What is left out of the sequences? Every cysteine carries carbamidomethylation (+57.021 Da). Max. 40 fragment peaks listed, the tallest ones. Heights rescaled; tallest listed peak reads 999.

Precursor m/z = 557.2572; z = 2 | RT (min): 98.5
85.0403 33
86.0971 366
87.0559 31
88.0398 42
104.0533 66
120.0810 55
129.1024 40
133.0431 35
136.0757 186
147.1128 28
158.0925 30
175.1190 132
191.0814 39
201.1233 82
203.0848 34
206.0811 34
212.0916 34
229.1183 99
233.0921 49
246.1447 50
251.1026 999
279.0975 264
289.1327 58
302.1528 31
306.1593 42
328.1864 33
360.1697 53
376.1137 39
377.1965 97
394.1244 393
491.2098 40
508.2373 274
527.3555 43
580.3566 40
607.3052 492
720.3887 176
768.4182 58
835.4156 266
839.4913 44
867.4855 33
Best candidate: DYDIVMAMR
Estimated confidence: 0.99
Molecular formula: C47H76N12O15S2; Explained intensity: 87%; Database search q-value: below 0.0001
Fragment matches: 251.10 a(2); 607.31 y(5); 394.12 b(3); 86.10 imm. L/I; 508.24 y(4); 835.42 y(7); 279.10 b(2); 136.08 imm. Y; 720.39 y(6); 175.12 y(1); 229.12 internal DI; 377.20 y(3); 201.12 internal DI-CO; 104.05 imm. M; 289.13 y(2)-NH3; 360.17 y(3)-NH3; 88.04 a(1); 306.16 y(2); 491.21 y(4)-NH3; 376.11 b(3)-H2O; 203.08 internal MA; 328.19 internal DIV; 302.15 internal VMA; 158.09 y(1)-NH3

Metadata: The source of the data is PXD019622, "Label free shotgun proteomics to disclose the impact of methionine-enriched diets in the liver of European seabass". Taxonomy: Dicentrarchus labrax. Conditions of this sample: material: liver; time: 85 days of feeding. Proteins were cut into peptides with trypsin. Spectra from Q Exactive.